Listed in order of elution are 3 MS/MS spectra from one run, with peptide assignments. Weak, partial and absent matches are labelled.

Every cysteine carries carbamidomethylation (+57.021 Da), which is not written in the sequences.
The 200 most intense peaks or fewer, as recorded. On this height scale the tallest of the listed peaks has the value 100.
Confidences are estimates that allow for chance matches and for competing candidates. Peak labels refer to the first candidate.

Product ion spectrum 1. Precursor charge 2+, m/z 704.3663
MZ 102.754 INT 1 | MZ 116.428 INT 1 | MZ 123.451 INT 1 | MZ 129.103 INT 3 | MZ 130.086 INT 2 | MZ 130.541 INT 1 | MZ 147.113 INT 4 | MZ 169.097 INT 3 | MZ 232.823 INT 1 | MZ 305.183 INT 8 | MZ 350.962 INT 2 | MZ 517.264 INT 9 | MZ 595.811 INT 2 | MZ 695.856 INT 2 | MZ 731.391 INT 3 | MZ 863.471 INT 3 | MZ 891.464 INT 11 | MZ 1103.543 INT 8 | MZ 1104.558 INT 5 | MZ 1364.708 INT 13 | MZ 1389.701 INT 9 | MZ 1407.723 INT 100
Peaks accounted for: none made
Top candidate: unknown

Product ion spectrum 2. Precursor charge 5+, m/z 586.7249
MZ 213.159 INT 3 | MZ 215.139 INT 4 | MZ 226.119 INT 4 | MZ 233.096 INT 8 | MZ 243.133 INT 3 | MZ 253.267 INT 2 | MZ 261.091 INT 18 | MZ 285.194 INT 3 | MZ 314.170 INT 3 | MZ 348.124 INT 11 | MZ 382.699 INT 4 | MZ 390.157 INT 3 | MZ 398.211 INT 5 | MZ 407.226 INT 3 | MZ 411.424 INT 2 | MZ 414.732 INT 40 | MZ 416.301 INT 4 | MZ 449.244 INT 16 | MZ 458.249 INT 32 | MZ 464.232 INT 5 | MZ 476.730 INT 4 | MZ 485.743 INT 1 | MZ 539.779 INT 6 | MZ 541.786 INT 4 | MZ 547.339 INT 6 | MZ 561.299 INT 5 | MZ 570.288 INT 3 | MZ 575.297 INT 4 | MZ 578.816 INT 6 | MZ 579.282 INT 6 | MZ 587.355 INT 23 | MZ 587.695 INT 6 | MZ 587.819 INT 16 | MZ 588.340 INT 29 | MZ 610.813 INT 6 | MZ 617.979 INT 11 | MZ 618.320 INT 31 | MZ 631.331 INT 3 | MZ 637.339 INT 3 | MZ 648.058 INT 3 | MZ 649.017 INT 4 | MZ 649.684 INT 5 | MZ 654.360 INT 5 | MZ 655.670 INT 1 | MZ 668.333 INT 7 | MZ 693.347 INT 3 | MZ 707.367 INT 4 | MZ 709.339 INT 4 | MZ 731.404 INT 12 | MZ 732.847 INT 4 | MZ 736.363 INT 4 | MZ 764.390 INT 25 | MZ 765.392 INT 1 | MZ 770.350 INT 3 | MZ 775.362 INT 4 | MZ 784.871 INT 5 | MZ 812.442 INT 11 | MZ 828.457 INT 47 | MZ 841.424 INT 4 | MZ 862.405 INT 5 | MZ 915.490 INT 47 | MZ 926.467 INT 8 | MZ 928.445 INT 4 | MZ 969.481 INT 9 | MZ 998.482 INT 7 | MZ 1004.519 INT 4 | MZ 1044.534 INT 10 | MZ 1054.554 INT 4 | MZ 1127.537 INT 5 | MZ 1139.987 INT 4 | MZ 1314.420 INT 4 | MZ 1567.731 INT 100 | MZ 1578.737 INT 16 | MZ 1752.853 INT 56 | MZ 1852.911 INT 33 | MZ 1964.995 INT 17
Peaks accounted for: none made
Top candidate: unknown
Seems to contain ions of: AKKPDNWEIVGKPQSQEAYGCMLRK, 5+, precursor 587.50. Ions: 416.30 (y3) | 547.34 (y4) | 654.36 (b6) | 707.37 (y5) | 764.39 (y6) | 969.48 (b8) | 1127.54 (y9) | 1567.73 (y13) | 1752.85 (y15) | 1965.00 (y17)

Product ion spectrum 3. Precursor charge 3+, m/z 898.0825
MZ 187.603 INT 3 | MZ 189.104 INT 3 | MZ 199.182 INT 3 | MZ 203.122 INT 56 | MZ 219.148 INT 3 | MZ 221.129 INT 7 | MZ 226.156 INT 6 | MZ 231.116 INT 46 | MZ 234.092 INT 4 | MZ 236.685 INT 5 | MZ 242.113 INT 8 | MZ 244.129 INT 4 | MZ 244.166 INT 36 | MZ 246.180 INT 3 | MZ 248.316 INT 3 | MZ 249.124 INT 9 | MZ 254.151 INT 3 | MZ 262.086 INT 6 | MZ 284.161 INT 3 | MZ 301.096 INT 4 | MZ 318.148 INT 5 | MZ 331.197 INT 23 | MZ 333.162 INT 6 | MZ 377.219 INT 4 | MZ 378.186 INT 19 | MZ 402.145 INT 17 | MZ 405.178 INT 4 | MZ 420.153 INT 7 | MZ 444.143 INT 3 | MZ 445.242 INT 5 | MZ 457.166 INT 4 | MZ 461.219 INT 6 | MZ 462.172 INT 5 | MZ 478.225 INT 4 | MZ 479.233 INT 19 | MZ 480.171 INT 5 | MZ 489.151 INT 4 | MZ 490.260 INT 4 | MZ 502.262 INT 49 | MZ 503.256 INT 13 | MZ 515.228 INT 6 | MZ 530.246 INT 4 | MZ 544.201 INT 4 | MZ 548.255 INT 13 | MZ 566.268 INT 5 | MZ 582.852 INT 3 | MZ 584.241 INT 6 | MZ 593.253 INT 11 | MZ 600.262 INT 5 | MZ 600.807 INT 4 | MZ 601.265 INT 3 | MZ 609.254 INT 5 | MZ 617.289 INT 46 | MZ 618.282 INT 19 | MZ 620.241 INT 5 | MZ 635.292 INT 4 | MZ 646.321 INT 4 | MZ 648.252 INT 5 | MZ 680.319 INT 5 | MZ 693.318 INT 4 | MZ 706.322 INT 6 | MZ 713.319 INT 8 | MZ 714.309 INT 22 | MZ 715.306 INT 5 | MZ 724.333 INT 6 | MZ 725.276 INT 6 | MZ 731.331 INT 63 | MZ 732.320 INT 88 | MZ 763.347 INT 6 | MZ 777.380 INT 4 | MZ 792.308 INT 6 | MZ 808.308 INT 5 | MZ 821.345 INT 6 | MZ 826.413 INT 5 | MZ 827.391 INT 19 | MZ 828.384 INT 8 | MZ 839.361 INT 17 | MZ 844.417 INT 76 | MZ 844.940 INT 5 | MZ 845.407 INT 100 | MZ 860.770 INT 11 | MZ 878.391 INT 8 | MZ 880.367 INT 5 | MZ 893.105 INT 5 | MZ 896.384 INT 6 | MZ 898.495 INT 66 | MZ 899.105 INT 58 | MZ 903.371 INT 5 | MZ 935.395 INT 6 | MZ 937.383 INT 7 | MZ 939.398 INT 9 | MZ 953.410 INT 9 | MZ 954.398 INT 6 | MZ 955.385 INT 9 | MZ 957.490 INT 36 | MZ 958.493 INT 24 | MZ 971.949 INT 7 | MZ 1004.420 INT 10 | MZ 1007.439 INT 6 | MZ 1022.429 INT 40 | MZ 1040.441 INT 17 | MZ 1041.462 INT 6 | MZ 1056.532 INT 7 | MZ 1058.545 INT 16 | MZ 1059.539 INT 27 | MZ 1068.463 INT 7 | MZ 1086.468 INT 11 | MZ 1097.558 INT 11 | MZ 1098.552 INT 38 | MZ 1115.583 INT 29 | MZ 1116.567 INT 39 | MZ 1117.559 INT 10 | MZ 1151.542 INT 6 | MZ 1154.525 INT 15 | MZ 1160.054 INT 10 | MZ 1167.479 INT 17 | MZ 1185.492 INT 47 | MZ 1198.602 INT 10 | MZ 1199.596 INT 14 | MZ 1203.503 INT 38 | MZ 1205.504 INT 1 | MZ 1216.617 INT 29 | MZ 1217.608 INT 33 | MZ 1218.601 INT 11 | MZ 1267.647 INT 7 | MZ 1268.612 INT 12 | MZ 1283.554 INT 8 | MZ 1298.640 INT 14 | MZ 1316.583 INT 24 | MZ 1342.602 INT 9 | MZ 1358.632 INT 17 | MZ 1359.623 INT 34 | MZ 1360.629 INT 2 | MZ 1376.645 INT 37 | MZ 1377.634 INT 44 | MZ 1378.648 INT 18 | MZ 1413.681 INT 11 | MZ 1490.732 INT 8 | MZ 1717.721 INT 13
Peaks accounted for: none made
Top candidate: unknown

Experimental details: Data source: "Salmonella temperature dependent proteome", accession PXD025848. The biological material was derived from Salmonella enterica subsp. enterica serovar Typhimurium str. 14028S. The study examines how Salmonella Typhimurium adapts its proteome to growth outside the host, combining nutrient-rich (LB) or minimal (PCN) medium with growth temperatures from 8 °C to 37 °C. Whole-cell lysates of wild-type cultures at late-log phase were analysed by label-free quantification, with three biological replicates per condition. Each lower temperature was compared with 37 °C in the same medium. The sample: strain: 14028s (NCTC 12023); genotype: wild type; material: whole cell lysate; treatment: growth temperature 20 °C; medium: LB medium. enzyme=trypsin. Which instrument? Q Exactive.